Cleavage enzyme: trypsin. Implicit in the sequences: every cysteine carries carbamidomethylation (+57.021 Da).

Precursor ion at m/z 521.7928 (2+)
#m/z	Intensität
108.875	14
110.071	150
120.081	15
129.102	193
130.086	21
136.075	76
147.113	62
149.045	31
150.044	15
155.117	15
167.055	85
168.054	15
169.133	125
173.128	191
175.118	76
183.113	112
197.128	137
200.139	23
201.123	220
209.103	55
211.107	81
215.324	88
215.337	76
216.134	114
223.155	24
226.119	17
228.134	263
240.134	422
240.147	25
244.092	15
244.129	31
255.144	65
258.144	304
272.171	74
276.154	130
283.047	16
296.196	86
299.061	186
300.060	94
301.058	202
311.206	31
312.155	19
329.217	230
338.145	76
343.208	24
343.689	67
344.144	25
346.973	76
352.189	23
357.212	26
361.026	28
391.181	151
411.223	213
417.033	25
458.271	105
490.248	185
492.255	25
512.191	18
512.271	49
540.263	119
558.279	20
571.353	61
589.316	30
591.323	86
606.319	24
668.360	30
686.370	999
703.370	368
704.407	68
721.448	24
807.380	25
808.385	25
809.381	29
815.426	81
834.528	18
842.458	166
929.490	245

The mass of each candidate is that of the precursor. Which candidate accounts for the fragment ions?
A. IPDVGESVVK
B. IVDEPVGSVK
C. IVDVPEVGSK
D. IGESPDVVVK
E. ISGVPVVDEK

E
b and y ions matched in the spectrum: 2 for A, 2 for B, 2 for C, 2 for D and 12 for E.

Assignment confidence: 99%
Annotated peaks:
129.102  y1-H2O
130.086  y1-NH3
147.113  y1
169.133  int VP-CO
173.128  a2
183.113  b2-H2O
197.128  int VP
201.123  b2
226.119  int SGV-H2O
240.134  b3-H2O
244.129  int SGV
258.144  b3
276.154  y2
296.196  int VPV
329.217  a4
343.689  y6++
344.144  int VDE
357.212  b4
391.181  y3
411.223  int PVVD
490.248  y4
540.263  int PVVDE
589.316  y5
668.360  y6-H2O
686.370  y6
842.458  y8
929.490  y9